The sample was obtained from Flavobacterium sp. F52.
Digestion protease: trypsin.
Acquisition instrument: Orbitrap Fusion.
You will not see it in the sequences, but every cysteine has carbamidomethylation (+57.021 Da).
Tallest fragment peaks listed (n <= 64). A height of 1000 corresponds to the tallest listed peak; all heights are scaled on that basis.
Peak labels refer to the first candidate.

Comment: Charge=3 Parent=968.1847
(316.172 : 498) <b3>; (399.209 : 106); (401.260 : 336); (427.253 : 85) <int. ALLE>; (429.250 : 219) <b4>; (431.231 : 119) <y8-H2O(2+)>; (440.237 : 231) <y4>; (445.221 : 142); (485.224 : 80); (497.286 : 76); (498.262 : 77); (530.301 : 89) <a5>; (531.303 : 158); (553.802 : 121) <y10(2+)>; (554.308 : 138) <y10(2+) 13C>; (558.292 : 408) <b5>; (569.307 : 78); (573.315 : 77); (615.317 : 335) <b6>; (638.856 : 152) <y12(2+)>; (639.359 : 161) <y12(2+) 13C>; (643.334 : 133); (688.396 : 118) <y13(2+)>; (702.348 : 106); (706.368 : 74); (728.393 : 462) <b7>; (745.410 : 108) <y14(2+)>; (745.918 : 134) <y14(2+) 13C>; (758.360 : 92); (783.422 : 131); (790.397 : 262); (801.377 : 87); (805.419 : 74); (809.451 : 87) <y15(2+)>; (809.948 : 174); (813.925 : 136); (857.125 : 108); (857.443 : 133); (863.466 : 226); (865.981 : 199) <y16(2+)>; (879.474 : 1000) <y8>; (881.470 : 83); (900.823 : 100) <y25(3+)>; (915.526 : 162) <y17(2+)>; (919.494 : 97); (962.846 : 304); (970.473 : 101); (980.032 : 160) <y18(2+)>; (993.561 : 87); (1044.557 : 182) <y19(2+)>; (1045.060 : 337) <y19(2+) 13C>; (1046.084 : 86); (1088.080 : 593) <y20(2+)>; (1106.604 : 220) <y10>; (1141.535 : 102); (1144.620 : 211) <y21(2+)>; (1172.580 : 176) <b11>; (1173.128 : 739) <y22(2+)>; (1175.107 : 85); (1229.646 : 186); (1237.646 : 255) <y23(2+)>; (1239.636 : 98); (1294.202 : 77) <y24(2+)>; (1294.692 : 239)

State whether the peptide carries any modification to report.
The answer is no.

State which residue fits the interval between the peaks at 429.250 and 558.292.
Gap of 129.042 observed, consistent with residue mass 129.043 for glutamate (E).

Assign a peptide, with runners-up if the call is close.
MALLEGLSEEVLQNVAVNLPITQGAHR, 0.99